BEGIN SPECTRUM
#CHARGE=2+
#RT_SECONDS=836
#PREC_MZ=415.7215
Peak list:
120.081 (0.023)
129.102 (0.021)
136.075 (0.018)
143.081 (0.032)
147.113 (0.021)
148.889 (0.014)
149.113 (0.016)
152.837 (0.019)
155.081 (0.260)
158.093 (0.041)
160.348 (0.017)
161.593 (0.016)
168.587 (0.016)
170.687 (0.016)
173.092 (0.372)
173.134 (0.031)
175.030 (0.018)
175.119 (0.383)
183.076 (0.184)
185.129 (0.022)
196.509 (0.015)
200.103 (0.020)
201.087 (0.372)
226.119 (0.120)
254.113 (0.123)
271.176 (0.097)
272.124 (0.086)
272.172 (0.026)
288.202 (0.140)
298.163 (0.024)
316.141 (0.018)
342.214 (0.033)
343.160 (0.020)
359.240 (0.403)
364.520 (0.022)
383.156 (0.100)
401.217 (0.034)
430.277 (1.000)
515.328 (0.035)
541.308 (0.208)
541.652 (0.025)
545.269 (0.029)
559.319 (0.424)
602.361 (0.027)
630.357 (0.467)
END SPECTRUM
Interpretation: EAAEAAIR
Assignment confidence: 99%
Also possible: none close
PTMs: none; Monoisotopic mass: 829.4294 Da; Bond coverage: 6 of 7; Source protein: Cell division protein FtsZ (ftsZ, A0A2K8U3L6); Protein positions: 239-246; Species: Candidatus Thiodictyon
Peak annotations: 430.277 y4; 630.357 y6; 559.319 y5; 359.240 y3; 175.119 y1; 173.092 a2; 201.087 b2; 541.308 y5-H2O; 183.076 b2-H2O; 288.202 y2; 254.113 b3-H2O; 383.156 b4-H2O; 271.176 y2-NH3; 272.124 b3; 158.093 y1-NH3; 342.214 y3-NH3; 143.081 AA internal; 185.129 AI internal; 343.160 AAEA internal

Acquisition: The specimen is from Candidatus Thiodictyon syntrophicum str. Cad16. Sample conditions: strain: Cad16T; genome: GCA_002813775.1; material: cells from in situ dialysis bag culture; medium: autotrophic Pfennig's medium II; setting: Lake Cadagno chemocline, in situ. Proteins were proteolysed with trypsin. MS/MS on Q Exactive, fragmentation by HCD.